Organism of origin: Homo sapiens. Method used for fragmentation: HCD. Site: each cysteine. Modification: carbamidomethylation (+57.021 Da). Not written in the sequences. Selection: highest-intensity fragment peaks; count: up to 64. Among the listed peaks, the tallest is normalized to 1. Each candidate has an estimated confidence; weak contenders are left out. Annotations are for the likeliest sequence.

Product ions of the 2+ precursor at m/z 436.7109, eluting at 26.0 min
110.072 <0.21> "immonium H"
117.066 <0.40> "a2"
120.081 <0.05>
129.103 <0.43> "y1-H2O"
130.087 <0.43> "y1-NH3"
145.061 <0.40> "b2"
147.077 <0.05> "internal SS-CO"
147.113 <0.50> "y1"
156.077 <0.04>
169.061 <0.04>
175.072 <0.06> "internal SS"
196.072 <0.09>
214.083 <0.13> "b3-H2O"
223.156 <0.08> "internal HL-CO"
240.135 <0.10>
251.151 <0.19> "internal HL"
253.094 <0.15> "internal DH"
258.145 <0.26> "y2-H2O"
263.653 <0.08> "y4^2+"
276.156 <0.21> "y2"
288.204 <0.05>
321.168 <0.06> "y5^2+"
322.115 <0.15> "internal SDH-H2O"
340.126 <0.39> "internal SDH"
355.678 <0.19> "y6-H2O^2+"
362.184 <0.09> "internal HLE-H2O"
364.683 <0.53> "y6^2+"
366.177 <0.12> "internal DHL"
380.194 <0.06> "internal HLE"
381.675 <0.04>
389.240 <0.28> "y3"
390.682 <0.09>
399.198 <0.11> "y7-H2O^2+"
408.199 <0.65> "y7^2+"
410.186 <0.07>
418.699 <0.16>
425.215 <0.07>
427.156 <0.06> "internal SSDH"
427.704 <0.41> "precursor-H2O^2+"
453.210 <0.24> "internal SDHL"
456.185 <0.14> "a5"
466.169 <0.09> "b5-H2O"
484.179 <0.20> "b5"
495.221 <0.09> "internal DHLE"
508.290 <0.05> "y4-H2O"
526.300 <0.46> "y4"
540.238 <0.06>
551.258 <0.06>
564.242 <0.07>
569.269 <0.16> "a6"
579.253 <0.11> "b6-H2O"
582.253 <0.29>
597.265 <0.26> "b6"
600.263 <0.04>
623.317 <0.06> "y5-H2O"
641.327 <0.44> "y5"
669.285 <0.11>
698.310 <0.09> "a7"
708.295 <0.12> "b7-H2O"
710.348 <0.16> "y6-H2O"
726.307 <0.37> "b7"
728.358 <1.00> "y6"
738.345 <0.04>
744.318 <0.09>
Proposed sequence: GSSDHLEK
ID confidence: 0.99
Theoretical neutral mass: 871.4036 Da | Source protein: MANSC domain-containing protein 1 (MANSC1, Q9H8J5) | Protein positions: 177-184 | Observed mass: 871.407 Da